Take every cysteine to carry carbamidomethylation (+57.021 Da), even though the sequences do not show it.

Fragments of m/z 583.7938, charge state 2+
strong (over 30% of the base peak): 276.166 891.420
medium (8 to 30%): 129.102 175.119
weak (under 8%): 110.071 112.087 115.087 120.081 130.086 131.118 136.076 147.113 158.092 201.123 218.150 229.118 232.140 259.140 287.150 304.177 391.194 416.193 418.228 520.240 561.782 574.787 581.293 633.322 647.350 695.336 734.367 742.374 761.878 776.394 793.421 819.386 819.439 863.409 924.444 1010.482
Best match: FRETLEDTR
Probability: 99%
Other possibilities: none
PTMs: none; Theoretical neutral mass: 1165.5728 Da; Mass error: +0.3 ppm; Intensity explained: 75%; Bonds covered: 7 of 8; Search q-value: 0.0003; Protein: Apolipoprotein B-100 (APOB, P04114); Position in protein: 2512-2520; Neutral mass: 1165.573 Da
Ions assigned:
175.119 y1 +R
276.166 y2 +T
391.194 y3 +D
520.240 y4 +E
633.322 y5 +L
734.367 y6 +T
863.409 y7 +E
304.177 b2 +FR
647.350 b5 +ETL
776.394 b6 +E
891.420 b7 +D
158.092 y1-NH3
259.140 y2-NH3
287.150 b2-NH3
416.193 b3-NH3
574.787 precursor-H2O++
112.087 imm. R-NH3
120.081 imm. F

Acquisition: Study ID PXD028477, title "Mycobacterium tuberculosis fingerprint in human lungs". The study's record names Homo sapiens and Mycobacterium tuberculosis H37Rv. Sample conditions: material: exhaled breath condensate; extract: total protein, trypsin digest. Protease: trypsin. The spectra were recorded on Q Exactive HF-X.